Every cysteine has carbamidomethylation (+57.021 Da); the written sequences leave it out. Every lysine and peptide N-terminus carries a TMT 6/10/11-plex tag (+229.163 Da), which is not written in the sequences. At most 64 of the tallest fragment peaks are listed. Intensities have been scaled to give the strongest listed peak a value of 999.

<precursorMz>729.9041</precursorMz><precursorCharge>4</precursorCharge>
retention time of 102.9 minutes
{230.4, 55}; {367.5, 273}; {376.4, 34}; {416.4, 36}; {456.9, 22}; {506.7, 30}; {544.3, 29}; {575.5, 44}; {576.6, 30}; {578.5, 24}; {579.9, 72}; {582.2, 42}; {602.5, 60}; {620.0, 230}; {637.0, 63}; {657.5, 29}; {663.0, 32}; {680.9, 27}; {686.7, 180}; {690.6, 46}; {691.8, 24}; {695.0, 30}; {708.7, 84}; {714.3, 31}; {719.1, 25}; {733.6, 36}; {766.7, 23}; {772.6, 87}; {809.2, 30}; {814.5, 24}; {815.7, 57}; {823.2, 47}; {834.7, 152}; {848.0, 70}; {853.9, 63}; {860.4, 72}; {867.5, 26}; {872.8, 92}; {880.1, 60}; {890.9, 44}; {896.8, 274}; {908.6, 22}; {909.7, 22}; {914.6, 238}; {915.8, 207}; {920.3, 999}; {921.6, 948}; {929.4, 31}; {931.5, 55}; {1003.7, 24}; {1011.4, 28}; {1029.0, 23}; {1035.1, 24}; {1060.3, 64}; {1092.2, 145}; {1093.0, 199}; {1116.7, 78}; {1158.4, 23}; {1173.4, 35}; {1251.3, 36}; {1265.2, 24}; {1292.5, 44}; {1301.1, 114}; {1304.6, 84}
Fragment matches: {"367.5": "y2^2", "376.4": "y1", "416.4": "b1", "602.5": "b3", "620.0": "y9^3", "686.7": "y11^3", "733.6": "y2", "772.6": "y13^3", "834.7": "y15^3", "860.4": "b5", "872.8": "y8^2", "880.1": "b11^2", "920.3": "y9-18^2", "931.5": "b6", "1035.1": "b13^2", "1093.0": "b14^2", "1158.4": "y13^2", "1251.3": "y15^2"}
Best match: WGEEEAELNKNFYDKK (near certain, 99%)
Formula: C122[13C]16H210N26[15N]4O38; Calculated mass: 2915.5840 Da; Explained intensity: 43%; Bonds covered: 10 of 15; Protein match: Cysteine--tRNA ligase, cytoplasmic (CARS1, P49589); Residues: 483-498; Species: Homo sapiens; Observed mass: 2915.587 Da; Residues the ladder does not order: G2-E3, N9-N11, F12-Y13

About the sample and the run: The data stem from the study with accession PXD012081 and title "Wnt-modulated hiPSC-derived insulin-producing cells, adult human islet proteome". The material is from Homo sapiens. Sample conditions: run type: fraction series; material: hiPSC-derived pancreatic endocrine cells and adult pancreatic islets (mixed in TMT pool); extract: basic pH reversed-phase peptide fraction. The proteins were cleaved with trypsin. Spectra were acquired by CID fragmentation; the instrument was Orbitrap Fusion. Expect fragment mass errors of up to 0.5 m/z.